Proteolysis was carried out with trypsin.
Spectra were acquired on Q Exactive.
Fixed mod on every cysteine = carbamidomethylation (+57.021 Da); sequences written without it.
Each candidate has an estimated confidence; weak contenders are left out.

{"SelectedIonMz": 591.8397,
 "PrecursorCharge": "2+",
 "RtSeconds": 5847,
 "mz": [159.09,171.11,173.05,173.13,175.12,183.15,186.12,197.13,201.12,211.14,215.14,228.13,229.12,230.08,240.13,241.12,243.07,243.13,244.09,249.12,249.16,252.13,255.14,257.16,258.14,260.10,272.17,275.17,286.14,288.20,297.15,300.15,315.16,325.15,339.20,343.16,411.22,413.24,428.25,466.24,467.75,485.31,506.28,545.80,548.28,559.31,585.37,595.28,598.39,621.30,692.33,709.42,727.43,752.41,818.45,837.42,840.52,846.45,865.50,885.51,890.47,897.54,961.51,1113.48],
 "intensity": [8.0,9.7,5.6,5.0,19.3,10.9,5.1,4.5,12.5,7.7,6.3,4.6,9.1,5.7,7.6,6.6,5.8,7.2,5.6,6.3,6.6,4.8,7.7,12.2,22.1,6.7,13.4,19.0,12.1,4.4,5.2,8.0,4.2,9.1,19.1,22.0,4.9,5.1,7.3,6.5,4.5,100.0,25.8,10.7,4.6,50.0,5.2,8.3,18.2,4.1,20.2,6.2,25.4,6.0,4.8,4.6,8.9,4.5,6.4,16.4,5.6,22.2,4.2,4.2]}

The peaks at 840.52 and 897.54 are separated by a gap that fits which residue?
The gap comes to 57.02. The residue that fits is glycine (G), residue mass 57.02.

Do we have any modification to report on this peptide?
No modifications to list.

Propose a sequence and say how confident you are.
GDLGIEIPIQK - 99%

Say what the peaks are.
173.05 -> b(2)+ | 257.16 -> y(2)-H2O+ | 258.14 -> a(3)+ | 275.17 -> y(2)+ | 286.14 -> b(3)+ | 300.15 -> internal GIE | 315.16 -> a(4)+ | 325.15 -> b(4)-H2O+ | 339.20 -> internal PIQ | 343.16 -> b(4)+ | 413.24 -> internal LGIE | 485.31 -> y(4)+ | 598.39 -> y(5)+ | 709.42 -> y(6)-H2O+ | 727.43 -> y(6)+ | 840.52 -> y(7)+ | 897.54 -> y(8)+

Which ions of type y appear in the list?
y2, y4, y5, y6, y7 and y8.

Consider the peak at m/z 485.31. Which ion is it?
Ion y(4)+ is the peak at m/z 485.31: the last 4 residues (PIQK), charge 1+.

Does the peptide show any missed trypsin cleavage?
No site was missed.

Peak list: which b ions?
b2, b3 and b4.